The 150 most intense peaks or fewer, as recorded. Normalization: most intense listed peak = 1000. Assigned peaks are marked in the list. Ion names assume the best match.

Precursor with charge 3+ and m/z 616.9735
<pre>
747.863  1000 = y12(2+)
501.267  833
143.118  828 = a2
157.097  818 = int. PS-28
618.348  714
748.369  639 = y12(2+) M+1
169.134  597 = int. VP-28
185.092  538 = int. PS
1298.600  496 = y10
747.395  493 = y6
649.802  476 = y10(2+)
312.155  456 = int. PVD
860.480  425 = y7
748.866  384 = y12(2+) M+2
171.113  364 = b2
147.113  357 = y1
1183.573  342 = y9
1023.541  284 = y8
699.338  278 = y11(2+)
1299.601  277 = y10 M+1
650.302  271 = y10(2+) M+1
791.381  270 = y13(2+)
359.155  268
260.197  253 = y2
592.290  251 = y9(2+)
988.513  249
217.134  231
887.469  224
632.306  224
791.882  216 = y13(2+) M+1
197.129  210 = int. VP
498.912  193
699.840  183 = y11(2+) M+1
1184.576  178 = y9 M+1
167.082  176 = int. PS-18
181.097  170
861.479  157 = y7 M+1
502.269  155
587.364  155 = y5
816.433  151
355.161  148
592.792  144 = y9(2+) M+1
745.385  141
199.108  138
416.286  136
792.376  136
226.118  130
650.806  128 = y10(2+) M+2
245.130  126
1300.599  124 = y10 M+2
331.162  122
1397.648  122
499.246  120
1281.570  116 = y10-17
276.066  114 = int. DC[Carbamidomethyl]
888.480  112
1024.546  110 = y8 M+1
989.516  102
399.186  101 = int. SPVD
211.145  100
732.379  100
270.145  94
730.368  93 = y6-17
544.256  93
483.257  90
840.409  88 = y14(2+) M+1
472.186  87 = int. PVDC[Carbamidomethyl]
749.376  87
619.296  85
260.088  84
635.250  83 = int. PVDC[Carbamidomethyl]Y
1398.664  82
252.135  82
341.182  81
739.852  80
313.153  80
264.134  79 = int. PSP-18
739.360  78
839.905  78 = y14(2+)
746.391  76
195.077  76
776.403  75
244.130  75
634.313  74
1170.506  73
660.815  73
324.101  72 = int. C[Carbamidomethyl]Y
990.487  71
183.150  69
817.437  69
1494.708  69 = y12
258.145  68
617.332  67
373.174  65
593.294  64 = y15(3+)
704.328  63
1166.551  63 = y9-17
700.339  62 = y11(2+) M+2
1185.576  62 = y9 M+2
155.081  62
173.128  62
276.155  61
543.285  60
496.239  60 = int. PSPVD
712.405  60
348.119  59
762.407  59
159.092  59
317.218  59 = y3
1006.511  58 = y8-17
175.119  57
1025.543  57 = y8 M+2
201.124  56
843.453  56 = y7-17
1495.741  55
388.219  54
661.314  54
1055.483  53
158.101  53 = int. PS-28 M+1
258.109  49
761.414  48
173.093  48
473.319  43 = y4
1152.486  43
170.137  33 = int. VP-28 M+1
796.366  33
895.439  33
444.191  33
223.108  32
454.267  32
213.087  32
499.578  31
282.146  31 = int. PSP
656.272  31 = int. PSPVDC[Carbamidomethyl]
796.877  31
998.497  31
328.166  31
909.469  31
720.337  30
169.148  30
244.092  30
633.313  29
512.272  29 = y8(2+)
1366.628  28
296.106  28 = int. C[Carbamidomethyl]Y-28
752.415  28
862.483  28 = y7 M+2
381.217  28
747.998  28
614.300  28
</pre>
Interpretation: AVPSPVDC[Carbamidomethyl]YLC[Carbamidomethyl]NRGLK
Estimated probability: 99%
Close rivals: none found
Mods: carbamidomethylation on C8 and carbamidomethylation on C11
Calculated mass: 1847.9022 Da
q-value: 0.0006
Observed mass: 1847.899 Da
Peptide ends: one end was not made by the enzyme
Order taken from the database: none

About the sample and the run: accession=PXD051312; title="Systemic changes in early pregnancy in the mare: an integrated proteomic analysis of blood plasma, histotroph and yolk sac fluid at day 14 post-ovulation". Taxonomy: Equus caballus. Protease for the digest: trypsin. MS/MS fragmentation: HCD.